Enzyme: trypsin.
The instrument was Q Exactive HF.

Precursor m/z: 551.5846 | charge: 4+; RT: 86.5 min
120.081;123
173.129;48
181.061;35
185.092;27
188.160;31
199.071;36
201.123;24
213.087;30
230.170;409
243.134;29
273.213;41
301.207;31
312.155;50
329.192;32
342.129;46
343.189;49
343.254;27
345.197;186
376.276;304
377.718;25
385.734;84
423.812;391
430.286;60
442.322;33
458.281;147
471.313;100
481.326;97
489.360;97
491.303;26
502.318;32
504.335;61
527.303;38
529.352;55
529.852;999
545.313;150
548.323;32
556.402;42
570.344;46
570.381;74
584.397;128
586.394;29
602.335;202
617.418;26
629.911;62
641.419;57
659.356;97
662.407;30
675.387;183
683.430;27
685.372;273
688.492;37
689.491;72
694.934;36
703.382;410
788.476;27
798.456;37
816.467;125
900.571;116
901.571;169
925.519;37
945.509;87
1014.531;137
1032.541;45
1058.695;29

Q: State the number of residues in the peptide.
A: Peptide length = 14 residues.

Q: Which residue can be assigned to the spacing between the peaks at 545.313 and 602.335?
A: Gap 57.022: glycine (G), residue mass 57.021.

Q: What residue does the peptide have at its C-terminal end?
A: Lysine [K].

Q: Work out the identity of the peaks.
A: 173.129 is internal LS-CO, 185.092 is internal PD-CO, 201.123 is internal LS, 213.087 is internal PD, 230.170 is intact tag, 243.134 is internal LE, 345.197 is b_1, 376.276 is y_1, 423.812 is y_3++, 430.286 is a_2, 458.281 is b_2, 481.326 is y_4++, 489.360 is y_2, 527.303 is b_3-H2O, 529.852 is y_5++, 545.313 is b_3, 570.344 is internal PDK[TMT6plex], 586.394 is y_6++, 602.335 is b_4, 629.911 is y_7++, 675.387 is a_5, 683.430 is internal IPDK[TMT6plex], 685.372 is b_5-H2O, 703.382 is b_5, 788.476 is a_6, 798.456 is b_6-H2O, 816.467 is b_6, 945.509 is b_7, 1014.531 is b_8-H2O, 1032.541 is b_8, 1058.695 is y_5

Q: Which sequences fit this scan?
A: [TMT6plex]-DLSGTLESIPDK[TMT6plex]LK[TMT6plex]
Certainty: 0.99

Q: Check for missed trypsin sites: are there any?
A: The missed-cleavage count is 1, with no cut after K12.

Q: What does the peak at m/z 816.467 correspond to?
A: At m/z 816.467 the ion is b_6, which denotes the first 6 residues (DLSGTL), charge 1+.

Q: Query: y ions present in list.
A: y1, y2, y3, y4, y5, y6 and y7.

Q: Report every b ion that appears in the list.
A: b1, b2, b3, b4, b5, b6, b7 and b8.